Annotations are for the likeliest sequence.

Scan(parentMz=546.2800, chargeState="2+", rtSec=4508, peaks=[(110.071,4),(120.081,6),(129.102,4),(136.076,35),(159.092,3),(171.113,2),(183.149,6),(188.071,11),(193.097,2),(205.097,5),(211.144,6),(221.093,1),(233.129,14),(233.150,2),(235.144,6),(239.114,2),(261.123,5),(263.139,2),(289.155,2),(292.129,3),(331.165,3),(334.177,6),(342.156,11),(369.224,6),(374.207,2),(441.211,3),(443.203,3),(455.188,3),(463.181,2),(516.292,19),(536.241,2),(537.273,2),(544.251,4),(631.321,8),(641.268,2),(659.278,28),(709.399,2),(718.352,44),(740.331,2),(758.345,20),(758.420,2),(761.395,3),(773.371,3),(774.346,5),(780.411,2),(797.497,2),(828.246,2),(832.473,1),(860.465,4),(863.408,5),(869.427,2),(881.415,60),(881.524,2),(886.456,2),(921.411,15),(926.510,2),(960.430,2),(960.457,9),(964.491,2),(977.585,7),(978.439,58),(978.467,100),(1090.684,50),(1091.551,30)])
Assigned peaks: y3 at 369.224; y4 at 516.292; y5 at 631.321; y6 at 718.352; y7 at 881.415; y7(2+) at 441.211; y8 at 978.467; b2 at 211.144; b3 at 374.207; y7-H2O at 863.408; y8-H2O at 960.457; a2 at 183.149; precursor-H2O(2+) at 537.273; precursor at 1091.551; int(PY-CO) at 233.129; int(PY) at 261.123; int(PYSD) at 463.181; imm F at 120.081; imm Y at 136.076
Proposed sequence: LPYSDFPRP (confidence 99%)
Formula: C52H74N12O14; Calculated mass: 1090.5447 Da; Precursor error: +0.6 ppm; Explained intensity: 55%; Protein's organism: Homo sapiens
Likely also present: IGYVDTTHW [z=2] - b2 at 171.113; y1 at 205.097; b3 at 334.177; y2 at 342.156; y3 at 443.203; y4 at 544.251; y5 at 659.278; y6 at 758.345; y7 at 921.411

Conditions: The specimen is from Homo sapiens. Recorded for this sample: material: primary tumor tissue (colon); clinical group: colorectal adenocarcinoma; extract: HLA class I peptides (W6/32 immunoprecipitation). The peptides under study were measured in the absence of a protease digestion step. Spectra were acquired on Orbitrap Ascend.